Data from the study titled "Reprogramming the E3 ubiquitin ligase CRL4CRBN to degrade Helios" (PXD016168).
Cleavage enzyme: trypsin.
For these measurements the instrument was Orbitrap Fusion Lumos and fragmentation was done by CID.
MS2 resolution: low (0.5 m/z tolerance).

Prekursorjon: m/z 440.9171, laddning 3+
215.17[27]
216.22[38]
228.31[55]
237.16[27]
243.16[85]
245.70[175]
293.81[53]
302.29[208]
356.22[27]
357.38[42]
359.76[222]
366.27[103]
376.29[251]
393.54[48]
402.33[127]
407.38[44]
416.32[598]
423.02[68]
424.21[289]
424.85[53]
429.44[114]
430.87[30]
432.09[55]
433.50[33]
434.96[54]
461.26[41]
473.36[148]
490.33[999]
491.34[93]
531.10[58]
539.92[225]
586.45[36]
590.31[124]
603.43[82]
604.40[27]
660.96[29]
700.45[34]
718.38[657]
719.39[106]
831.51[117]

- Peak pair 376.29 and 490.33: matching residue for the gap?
  The two peaks differ by 114.04; this matches asparagine (N), residue mass 114.04.

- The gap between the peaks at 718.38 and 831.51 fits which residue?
  Between the peaks lies a gap of 113.13, matching leucine or isoleucine (L/I), for which the residue mass is 113.08.

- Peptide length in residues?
  9 amino acid residues.

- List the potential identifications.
  1. IEFAEQINK[+229.1629] - 99%

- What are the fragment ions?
  215.17 (a2); 243.16 (b2); 245.70 (y2++); 302.29 (y3++); 359.76 (b6++); 366.27 (y4++); 376.29 (y1); 407.38 (b7-H2O++); 416.32 (b7++); 430.87 (y5++); 461.26 (b4); 473.36 (b8++ or y2-NH3); 490.33 (y2); 491.34 (y2 M+1); 539.92 (y7++); 586.45 (y3-NH3); 590.31 (b5); 603.43 (y3); 700.45 (b6-H2O); 718.38 (b6); 719.39 (b6 M+1); 831.51 (b7)

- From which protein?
  Pinin (PNN, Q9H307), residues 272 to 280.

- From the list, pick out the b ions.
  b2, b4, b5, b6 and b7.